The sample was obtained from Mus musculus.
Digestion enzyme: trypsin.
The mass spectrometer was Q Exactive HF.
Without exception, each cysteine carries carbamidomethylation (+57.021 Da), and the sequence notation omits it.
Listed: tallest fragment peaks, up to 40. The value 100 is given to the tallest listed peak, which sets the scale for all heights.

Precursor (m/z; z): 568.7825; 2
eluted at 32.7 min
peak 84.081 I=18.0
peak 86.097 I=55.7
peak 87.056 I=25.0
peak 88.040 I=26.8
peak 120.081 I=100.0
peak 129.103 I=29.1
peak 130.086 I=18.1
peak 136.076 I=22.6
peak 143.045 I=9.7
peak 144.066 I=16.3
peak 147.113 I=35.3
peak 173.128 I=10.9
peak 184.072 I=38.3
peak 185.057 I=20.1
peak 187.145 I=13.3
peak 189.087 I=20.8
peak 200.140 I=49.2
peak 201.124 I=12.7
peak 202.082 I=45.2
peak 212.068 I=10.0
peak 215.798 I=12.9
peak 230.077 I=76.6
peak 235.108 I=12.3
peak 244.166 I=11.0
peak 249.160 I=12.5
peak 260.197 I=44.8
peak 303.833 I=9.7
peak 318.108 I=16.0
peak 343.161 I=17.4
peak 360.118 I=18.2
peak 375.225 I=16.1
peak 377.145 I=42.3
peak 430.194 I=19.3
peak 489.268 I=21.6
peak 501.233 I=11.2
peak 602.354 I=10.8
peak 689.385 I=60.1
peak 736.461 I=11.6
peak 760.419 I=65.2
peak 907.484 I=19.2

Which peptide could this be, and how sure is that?
NDFASLNDLK (99%)

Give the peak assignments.
ion	m/z
F immonium	120.081
b2	230.077
y7	760.419
y6	689.385
L/I immonium	86.097
a2	202.082
y2	260.197
b3	377.145
y1	147.113
y1-H2O	129.103
D immonium	88.040
a1	87.056
y4	489.268
internal SLND	430.194
y8	907.484
b3-NH3	360.118
y1-NH3	130.086
K-NH3 immonium	84.081
internal LND	343.161
y3	375.225
internal SL	201.124
internal SL-CO	173.128
y5	602.354
b2-H2O	212.068

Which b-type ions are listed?
b2 and b3.

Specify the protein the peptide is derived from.
Epiphycan (Epyc, P70186), residues 161 to 170.

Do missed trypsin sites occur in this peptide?
Zero.

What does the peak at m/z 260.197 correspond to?
You are looking at y2 at m/z 260.197, which corresponds to the last 2 residues (LK), charge 1+.